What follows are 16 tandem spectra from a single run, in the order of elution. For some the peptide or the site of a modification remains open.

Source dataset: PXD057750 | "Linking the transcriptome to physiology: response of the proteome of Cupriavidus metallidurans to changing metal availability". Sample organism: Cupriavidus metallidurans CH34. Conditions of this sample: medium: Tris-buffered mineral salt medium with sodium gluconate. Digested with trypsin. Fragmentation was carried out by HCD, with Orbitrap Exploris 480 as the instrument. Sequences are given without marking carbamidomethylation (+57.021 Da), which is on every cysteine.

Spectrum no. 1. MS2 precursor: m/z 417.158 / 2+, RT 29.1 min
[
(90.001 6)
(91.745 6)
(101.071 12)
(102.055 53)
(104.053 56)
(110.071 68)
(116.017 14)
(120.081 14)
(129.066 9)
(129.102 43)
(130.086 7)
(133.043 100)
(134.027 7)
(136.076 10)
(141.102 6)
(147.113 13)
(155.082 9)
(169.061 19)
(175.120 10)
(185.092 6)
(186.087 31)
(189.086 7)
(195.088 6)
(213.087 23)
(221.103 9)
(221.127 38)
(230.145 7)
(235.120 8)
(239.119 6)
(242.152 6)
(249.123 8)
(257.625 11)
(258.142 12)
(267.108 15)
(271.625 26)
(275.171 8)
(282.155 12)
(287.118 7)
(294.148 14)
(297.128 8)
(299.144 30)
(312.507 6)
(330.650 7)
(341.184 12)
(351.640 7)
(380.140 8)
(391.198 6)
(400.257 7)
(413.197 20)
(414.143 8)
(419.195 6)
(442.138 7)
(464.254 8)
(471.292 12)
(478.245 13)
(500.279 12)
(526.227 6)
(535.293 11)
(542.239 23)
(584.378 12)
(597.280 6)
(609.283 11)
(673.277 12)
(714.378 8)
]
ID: no peptide assigned

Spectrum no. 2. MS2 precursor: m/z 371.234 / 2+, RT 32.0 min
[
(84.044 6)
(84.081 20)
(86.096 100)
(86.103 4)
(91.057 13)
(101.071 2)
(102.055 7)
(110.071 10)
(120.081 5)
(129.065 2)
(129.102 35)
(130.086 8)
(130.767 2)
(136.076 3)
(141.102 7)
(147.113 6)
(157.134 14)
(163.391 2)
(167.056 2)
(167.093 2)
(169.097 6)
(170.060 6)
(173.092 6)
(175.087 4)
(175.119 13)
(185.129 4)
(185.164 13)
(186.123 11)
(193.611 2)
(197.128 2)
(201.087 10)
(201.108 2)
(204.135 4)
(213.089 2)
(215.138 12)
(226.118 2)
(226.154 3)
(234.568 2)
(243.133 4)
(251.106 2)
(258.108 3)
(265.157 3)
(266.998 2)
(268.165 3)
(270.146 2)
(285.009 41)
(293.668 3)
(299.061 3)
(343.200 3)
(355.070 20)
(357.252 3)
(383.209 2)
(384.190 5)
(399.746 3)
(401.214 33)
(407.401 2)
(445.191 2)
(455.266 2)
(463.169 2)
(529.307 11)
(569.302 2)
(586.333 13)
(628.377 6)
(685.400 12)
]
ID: no peptide assigned

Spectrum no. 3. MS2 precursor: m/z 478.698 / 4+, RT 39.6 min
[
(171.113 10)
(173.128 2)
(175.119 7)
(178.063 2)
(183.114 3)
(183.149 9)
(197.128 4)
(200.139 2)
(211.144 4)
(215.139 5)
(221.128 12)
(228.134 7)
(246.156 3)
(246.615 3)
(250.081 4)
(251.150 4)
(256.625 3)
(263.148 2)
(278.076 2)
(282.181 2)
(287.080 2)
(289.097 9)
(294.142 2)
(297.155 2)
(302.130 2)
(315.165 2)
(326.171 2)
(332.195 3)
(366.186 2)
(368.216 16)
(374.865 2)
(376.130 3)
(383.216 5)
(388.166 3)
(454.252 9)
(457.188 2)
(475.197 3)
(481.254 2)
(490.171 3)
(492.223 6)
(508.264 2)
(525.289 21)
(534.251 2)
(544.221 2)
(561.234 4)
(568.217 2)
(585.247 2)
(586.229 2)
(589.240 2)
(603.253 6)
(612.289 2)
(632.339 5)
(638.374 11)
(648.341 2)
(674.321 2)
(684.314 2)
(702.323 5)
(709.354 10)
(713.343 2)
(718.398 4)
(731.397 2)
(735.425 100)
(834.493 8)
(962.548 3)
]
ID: no peptide assigned
Part of the spectrum fits: LGGSCQVPLAAHAR (3+), giving b2 171.113, y1 175.119, b3 228.134, y2 246.156, b4 315.165, y3 383.216, y4 454.252, b5 475.197, y5 525.289, b6 603.253, y6 638.374, b7 702.323, y7 735.425, y8 834.493, y9 962.548

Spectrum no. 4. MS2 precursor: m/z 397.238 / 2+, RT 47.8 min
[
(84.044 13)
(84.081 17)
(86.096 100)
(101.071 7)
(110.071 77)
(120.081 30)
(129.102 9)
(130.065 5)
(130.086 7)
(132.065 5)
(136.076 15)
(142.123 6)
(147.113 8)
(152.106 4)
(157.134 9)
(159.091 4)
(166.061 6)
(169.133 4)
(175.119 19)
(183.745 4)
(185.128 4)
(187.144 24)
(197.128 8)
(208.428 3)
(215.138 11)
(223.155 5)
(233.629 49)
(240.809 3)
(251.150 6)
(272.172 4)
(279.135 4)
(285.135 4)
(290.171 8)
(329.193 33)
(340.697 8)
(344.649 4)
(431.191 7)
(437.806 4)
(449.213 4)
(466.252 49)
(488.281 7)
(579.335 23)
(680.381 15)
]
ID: no reliable match

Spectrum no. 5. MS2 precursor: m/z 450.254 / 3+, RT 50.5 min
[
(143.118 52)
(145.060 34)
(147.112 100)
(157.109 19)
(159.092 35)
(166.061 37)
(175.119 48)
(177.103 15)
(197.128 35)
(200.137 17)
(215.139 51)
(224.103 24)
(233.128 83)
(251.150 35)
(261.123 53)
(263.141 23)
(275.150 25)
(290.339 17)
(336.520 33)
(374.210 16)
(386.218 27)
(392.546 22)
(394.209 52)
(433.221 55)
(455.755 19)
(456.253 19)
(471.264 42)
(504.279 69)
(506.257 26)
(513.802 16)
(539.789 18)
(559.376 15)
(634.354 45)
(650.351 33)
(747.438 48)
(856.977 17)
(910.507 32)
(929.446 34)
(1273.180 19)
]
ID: ELVPYIKANSSK, probability 98%
Matched intensity: 34%
Annotated peaks: y1 147.112, y5 506.257, y6 634.354, y7 747.438, y8 910.507, y8 2+ 455.755, y9 2+ 504.279, y9 3+ 336.520, a2 215.139, int. PYI 374.210, y8 2+ iso1 456.253

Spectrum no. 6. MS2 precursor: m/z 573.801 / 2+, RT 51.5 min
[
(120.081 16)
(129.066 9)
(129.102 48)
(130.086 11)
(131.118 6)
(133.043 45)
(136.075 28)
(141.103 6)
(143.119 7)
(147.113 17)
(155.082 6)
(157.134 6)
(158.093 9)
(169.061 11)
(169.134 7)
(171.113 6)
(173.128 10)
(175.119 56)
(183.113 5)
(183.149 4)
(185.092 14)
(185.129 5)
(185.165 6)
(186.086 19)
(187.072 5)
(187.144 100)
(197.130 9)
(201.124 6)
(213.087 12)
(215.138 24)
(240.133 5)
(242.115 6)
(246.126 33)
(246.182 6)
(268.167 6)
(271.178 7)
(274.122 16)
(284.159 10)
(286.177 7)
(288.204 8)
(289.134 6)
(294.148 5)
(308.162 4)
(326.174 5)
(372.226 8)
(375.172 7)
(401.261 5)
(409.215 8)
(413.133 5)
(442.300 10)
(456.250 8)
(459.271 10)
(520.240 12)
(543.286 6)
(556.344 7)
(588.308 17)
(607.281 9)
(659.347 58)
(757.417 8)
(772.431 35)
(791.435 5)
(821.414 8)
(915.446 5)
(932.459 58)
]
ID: TLCIAENAVR, probability 95%
Matched intensity: 57%
Annotated peaks: y1 175.119, y4 459.271, y5 588.308, y6 659.347, y7 772.431, y8 932.459, b2 215.138, b3 375.172, y1-NH3 158.093, y8-NH3 915.446, b2-H2O 197.130, a2 187.144, int. AV-CO 143.119, int. IA-CO 157.134, int. AV 171.113, int. IA 185.129, int. NA 186.086, int. LC-CO 246.126, int. LC 274.122, Imm-C(cam) 133.043

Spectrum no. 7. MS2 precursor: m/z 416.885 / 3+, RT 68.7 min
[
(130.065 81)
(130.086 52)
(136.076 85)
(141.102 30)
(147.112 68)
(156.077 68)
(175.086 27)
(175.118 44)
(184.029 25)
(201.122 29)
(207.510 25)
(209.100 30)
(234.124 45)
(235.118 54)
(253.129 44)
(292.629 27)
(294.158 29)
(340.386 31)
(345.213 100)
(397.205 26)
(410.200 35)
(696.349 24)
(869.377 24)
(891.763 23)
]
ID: unidentified

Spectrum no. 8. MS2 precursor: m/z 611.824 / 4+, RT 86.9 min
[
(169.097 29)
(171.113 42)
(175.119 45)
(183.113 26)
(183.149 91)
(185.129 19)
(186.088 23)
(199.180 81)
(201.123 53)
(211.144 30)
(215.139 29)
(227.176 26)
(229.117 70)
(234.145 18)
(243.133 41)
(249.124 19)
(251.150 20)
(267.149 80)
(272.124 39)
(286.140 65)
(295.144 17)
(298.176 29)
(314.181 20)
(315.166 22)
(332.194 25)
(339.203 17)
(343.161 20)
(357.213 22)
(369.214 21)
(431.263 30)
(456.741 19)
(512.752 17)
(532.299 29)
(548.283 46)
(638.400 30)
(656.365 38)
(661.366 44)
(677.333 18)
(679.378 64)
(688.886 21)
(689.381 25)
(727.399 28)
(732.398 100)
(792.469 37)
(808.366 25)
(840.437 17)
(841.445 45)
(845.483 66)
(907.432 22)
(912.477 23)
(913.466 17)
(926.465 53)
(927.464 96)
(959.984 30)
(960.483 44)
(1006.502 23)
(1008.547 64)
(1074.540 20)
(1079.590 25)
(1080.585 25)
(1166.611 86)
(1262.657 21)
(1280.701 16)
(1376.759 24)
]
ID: no peptide assigned

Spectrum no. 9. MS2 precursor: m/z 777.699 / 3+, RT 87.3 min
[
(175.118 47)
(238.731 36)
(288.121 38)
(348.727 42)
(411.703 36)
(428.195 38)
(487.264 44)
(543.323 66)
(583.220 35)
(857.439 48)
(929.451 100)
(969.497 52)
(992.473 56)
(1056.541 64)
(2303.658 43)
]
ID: EGTWPEQFHYAQQELGSPAR, probability 90%
Matched intensity: 46%
Annotated peaks: y1 175.118, y5 487.264, y8 857.439, y10 1056.541, y16 2+ 929.451, b3 288.121

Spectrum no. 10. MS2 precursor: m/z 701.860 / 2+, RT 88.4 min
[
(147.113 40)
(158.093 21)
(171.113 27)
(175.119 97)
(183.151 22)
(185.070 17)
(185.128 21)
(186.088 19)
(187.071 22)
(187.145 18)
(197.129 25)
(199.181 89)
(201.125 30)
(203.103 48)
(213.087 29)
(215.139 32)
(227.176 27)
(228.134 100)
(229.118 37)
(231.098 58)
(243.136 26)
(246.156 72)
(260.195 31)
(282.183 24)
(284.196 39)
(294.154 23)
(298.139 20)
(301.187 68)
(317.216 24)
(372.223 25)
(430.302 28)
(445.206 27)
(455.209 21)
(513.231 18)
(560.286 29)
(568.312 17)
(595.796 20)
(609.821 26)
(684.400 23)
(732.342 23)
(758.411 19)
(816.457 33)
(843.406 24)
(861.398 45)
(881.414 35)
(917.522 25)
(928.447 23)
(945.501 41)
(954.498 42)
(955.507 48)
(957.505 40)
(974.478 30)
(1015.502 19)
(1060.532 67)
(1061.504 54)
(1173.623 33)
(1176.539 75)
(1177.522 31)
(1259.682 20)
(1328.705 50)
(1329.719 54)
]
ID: LLDSIEELDEAR, probability 90%
Matched intensity: 25%
Annotated peaks: y1 175.119, y2 246.156, y6 732.342, y7 861.398, y8 974.478, y9 1061.504, y10 1176.539, b2 227.176, y1-NH3 158.093, a2 199.181

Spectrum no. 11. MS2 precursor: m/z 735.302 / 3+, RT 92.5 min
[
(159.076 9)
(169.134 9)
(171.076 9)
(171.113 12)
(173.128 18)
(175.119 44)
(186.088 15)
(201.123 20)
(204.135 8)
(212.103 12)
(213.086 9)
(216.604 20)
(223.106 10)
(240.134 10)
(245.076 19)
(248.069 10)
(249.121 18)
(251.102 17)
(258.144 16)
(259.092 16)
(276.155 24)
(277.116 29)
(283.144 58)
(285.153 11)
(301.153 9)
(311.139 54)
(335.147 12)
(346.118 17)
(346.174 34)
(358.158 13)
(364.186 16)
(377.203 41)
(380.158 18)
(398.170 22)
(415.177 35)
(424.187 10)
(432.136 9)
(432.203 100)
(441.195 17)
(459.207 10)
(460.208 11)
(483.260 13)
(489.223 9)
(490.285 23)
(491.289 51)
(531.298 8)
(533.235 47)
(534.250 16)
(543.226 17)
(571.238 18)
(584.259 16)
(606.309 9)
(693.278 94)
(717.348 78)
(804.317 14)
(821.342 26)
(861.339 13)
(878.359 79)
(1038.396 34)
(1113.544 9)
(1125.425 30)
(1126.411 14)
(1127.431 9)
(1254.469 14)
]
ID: LSYFYFEESCGQCTPCR, probability 99%
Matched intensity: 59%
Annotated peaks: y1 175.119, y2 335.147, y3 432.203, y3 2+ 216.604, y5 693.278, y6 821.342, y7 878.359, y8 1038.396, y9 1125.425, y10 1254.469, b2 201.123, b3 364.186, y3-NH3 415.177, y6-NH3 804.317, y7-NH3 861.339, b3-H2O 346.174, a2 173.128, int. GQ 186.088, int. SY-CO 223.106, int. SC 248.069, int. FE-CO 249.121, int. SY 251.102, int. EE 259.092, int. FE 277.116, int. YF-CO 283.144, int. YF 311.139, int. CGQ 346.118, int. SYF-H2O 380.158, int. SYF 398.170

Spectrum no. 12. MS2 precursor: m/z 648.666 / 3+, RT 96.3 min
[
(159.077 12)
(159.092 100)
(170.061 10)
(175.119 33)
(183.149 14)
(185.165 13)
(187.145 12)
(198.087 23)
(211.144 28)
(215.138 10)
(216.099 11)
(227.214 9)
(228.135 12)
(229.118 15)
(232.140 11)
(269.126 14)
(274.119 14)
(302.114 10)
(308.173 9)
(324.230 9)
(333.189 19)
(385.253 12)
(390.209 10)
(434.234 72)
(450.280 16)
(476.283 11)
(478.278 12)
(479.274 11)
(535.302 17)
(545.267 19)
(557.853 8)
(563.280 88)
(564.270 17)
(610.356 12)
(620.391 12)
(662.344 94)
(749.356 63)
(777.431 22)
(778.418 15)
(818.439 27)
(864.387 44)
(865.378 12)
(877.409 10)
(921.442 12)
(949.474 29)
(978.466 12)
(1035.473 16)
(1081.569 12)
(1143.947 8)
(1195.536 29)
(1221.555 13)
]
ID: AGSAPLILDAGCGVGESTLR, probability 90%
Matched intensity: 24%
Annotated peaks: y1 175.119, y4 476.283, y6 662.344, y8 818.439, y9 978.466, y10 1035.473, y12 1221.555, b3 216.099, b7 610.356, b3-H2O 198.087, b4-H2O 269.126, int. PLI 324.230

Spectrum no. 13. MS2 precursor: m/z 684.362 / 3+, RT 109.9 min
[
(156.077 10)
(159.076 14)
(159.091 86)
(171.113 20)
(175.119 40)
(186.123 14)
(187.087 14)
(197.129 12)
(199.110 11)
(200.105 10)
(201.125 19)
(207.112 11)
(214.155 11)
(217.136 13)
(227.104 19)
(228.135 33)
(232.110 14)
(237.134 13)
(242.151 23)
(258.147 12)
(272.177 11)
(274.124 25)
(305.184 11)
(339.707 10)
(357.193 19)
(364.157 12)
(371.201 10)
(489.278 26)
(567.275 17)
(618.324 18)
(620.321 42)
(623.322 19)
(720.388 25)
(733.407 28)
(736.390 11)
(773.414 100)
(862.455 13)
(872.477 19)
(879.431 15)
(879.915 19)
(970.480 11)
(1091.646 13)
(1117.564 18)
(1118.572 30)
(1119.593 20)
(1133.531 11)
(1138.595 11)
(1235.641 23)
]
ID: VAWLAAGFPEHVPATTIDR, probability 90%
Matched intensity: 35%
Annotated peaks: y1 175.119, y7 773.414, y8 872.477, y10 1138.595, y11 1235.641, y11 2+ 618.324, b2 171.113, b3 357.193, int. AAG 200.105, Imm-W 159.091

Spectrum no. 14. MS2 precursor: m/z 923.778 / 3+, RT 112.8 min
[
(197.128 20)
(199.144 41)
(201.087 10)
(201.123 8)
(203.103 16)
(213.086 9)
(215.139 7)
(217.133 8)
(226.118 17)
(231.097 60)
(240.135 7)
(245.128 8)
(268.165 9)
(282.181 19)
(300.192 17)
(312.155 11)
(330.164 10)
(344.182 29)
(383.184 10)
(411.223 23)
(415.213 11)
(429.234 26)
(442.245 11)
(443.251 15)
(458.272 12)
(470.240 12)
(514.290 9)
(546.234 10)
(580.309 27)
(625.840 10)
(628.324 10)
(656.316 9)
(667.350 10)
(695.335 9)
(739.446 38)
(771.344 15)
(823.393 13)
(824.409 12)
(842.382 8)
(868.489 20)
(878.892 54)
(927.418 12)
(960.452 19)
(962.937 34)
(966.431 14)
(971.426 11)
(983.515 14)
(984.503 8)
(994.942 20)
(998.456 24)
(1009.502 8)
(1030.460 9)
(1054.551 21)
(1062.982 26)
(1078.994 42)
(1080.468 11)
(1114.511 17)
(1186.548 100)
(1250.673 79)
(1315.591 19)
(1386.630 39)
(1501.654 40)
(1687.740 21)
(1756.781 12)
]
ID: VVTEIAPAGPFWDAEPEHQDYLER, probability 99%
Matched intensity: 59%
Annotated peaks: y4 580.309, y5 695.335, y6 823.393, y7 960.452, y9 1186.548, y10 1315.591, y11 1386.630, y12 1501.654, y13 1687.740, y15 2+ 966.431, y16 2+ 994.942, y17 2+ 1030.460, y18 2+ 1078.994, y19 2+ 1114.511, b2 199.144, b3 300.192, b4 429.234, b3-H2O 282.181, b4-H2O 411.223, int. AE 201.087, int. VT 201.123, int. TE-CO 203.103, int. TE-H2O 213.086, int. PF-CO 217.133, int. PAG 226.118, int. TE 231.097, int. APA 240.135, int. PF 245.128, int. VTE-H2O 312.155, int. VTE 330.164, int. TEI 344.182, int. VTEI 443.251, int. PAGPF 470.240, int. PFWD 546.234, int. PAGPFW 656.316

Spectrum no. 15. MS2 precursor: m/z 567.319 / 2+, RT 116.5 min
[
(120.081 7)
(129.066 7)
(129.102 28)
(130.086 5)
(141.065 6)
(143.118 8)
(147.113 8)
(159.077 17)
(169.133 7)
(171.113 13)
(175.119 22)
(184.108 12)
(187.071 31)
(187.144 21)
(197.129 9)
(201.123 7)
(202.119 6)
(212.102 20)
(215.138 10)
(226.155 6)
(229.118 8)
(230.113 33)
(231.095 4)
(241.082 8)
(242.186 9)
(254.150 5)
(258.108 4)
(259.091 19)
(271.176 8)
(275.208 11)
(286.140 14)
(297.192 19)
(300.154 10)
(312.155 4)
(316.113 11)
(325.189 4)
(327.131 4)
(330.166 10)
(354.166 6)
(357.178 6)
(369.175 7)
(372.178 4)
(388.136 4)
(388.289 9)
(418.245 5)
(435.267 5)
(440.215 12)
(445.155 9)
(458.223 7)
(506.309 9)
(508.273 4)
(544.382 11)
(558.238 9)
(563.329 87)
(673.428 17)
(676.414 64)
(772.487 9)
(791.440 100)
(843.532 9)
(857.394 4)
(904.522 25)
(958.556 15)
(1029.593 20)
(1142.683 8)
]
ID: AGTLDIGAFLR, probability 99%
Matched intensity: 59%
Annotated peaks: y1 175.119, y3 435.267, y4 506.309, y5 563.329, y6 676.414, y7 791.440, y8 904.522, b2 129.066, b3 230.113, b5 458.223, y2-NH3 271.176, y3-NH3 418.245, b3-H2O 212.102, b4-H2O 325.189, b5-H2O 440.215, a3 202.119, int. GT-H2O 141.065, int. GT 159.077, int. TL-CO 187.144, int. TL-H2O 197.129, int. LD-CO 201.123, int. TL 215.138, int. LD 229.118, int. DIG 286.140, int. TLD-H2O 312.155, int. TLD 330.166, int. DIGA 357.178, Imm-F 120.081
Likely interfering peptide: IGEEELADAVEGVLKK (3+), giving y1 147.113, b2 171.113, y2 275.208, b3 300.154, y3 388.289, y5 544.382, b5 558.238, y7 772.487, y8 843.532, y9 958.556, y10 1029.593, y11 1142.683

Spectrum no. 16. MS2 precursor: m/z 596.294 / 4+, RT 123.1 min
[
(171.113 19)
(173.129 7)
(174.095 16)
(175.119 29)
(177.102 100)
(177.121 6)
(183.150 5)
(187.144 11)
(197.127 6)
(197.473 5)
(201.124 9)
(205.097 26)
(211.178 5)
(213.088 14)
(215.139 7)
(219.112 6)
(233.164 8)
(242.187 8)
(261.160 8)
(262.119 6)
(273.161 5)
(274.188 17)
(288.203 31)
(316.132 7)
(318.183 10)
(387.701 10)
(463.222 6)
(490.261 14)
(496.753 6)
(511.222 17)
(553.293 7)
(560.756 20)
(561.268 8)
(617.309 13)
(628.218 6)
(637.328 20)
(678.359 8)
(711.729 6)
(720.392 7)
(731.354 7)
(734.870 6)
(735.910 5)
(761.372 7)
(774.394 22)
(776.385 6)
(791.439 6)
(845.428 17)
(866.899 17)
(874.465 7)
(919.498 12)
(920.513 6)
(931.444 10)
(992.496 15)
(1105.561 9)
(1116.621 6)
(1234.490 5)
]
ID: GFGFIKPDAGGDDLFAHFSEVR, probability 99%
Matched intensity: 54%
Annotated peaks: y1 175.119, y2 274.188, y4 490.261, y5 637.328, y6 774.394, y6 2+ 387.701, y7 845.428, y8 992.496, y8 2+ 496.753, y9 2+ 553.293, y16 2+ 866.899, b2 205.097, b3 262.119, a2 177.102, int. PD 213.088, int. FA 219.112, int. FI-CO 233.164, int. IK 242.187, int. FI 261.160, int. GFI 318.183, int. FSEV 463.222